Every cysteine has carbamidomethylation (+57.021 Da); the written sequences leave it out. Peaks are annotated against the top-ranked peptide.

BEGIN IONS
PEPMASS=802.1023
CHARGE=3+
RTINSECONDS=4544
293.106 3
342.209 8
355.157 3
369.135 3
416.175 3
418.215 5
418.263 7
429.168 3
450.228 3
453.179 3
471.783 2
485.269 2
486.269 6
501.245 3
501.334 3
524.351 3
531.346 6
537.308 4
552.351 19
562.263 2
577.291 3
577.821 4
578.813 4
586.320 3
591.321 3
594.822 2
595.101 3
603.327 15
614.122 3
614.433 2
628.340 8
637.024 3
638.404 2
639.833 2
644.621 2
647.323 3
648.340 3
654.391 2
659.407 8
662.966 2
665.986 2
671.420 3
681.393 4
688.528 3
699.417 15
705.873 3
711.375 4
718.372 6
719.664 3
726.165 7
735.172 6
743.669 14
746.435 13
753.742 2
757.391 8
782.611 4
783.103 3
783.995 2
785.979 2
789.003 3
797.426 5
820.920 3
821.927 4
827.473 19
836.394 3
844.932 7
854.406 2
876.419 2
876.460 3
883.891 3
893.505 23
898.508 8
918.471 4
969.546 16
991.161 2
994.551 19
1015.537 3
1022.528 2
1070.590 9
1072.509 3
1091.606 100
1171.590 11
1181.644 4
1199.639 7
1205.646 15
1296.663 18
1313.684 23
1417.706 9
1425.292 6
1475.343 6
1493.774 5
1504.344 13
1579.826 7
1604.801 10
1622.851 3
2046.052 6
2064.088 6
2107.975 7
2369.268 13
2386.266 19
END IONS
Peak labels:
b3	342.209
ATEN internal	416.175
y4	418.263
b9++	485.269
PLFQ internal	486.269
a5	524.351
y5	531.346
y10-H2O++	537.308
b5	552.351
b11-H2O++	591.321
y11-NH3++	594.822
y11++	603.327
PLFQAA internal	628.340
b12-H2O++	648.340
y6	659.407
a6	671.420
b6	699.417
b13++	705.873
y13++	718.372
y7	746.435
b15-H2O++	820.920
b7	827.473
y16-NH3++	844.932
y8	893.505
b8	898.508
y17-NH3++	918.471
b9	969.546
y9	994.551
b10	1070.590
y10	1091.606
b11	1199.639
y11	1205.646
b12-NH3	1296.663
b12	1313.684
y13-H2O	1417.706
b14-H2O	1493.774
y19-NH3	2046.052
Top hit: KNVPLFQAATENPTFSQLTIGK - very high, 99%
Chemical formula: C109H174N28O33
Theoretical neutral mass: 2403.2798 Da
Intensity explained: 60%
Backbone bonds with an ion: 15 of 21
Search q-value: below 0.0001
Protein match: Alpha-2-macroglobulin-like (LOC113084447, A0A6P6NNZ7)
Position in protein: 441-462
Precursor neutral mass: 2403.285 Da
Order not fixed by the main ion series: K1-V3, P4-L5, T19-K22

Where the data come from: The study characterises the proteome of rainbow trout coelomic fluid and looks for proteins that explain why salmonid eggs stay viable after ovulation. Coelomic fluid from three salmonid species was compared with ovarian fluid from non-salmonid fishes. Rainbow trout coelomic fluid was also fractionated by gel filtration and anion exchange, and the fractions that preserved egg viability were analysed. Protease used: trypsin. Data acquired on timsTOF Pro.